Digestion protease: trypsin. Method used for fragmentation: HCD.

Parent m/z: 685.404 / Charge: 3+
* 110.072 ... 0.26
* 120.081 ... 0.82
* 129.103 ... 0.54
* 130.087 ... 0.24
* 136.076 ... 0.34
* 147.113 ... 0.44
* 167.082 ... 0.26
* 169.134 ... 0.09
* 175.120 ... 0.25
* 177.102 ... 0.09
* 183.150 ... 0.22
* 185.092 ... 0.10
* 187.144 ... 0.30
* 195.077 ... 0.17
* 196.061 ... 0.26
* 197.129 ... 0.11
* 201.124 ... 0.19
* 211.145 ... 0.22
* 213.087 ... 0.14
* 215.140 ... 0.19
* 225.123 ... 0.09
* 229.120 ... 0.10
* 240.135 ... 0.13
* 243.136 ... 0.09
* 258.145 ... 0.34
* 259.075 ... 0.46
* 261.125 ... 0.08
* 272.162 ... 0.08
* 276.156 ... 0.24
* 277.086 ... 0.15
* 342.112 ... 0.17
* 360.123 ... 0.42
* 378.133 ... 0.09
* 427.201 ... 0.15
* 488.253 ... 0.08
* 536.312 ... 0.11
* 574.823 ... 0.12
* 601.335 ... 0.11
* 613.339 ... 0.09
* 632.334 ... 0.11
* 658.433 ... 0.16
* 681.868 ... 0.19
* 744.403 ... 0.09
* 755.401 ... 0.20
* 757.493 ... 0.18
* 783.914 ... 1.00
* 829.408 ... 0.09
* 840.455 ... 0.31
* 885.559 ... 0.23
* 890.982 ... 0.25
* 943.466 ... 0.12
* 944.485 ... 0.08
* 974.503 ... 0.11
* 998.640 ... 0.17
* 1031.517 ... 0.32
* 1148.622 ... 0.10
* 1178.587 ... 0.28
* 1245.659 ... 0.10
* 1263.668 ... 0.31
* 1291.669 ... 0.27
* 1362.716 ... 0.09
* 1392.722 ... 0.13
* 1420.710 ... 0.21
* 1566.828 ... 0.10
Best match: LPYLNPMNILQVEILKR (high)
Mods: none
Matched intensity: 15%
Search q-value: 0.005
Residues whose order the peaks leave open: L1-P2, Y3-N5, P6-N8, E13-K16
Explained peaks:
  136.076 Y immonium
  175.120 y1
  183.150 a2
  211.145 b2
  601.335 b5
  658.433 y5
  757.493 y6
  885.559 y7
  943.466 b8
  998.640 y8
Probably mixed in: EM[+15.9949]TLGFVDLLRDDFIEK (3+), giving y1 147.113, y2 276.156, b2 277.086, b3 378.133, y4 536.312, y10 1263.668, b11 1291.669, y13 1566.828